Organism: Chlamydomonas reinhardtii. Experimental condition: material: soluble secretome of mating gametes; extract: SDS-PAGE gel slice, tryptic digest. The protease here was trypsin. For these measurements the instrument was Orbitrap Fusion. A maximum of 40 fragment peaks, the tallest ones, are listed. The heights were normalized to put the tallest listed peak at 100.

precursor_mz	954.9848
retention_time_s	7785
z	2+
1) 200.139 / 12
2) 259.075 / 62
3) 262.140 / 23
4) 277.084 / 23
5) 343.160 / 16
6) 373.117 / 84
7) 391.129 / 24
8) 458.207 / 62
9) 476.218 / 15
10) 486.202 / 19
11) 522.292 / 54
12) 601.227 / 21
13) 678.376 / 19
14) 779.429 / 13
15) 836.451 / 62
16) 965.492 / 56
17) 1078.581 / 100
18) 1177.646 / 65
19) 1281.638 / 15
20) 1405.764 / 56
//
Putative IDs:
* EM[Oxidation]NIDLVIEGTGVFIDK: 99%
Theoretical neutral mass: 1907.9550 Da
Explained intensity: 87%
Backbone bonds with an ion: 11 of 16
From protein: Glyceraldehyde-3-phosphate dehydrogenase A, chloroplastic (GAPA, P50362)
Precursor neutral mass: 1907.955 Da
Order taken from the database: E1-M2, D5-L6, G12-V13, F14-I15, D16-K17
Labelled peaks:
259.075	b2-H2O
262.140	y2
277.084	b2
343.160	internal NID
373.117	b3-H2O
391.129	b3
486.202	b4-H2O
522.292	y4
601.227	b5-H2O
678.376	y6
779.429	y7
836.451	y8
965.492	y9
1078.581	y10
1177.646	y11
1405.764	y13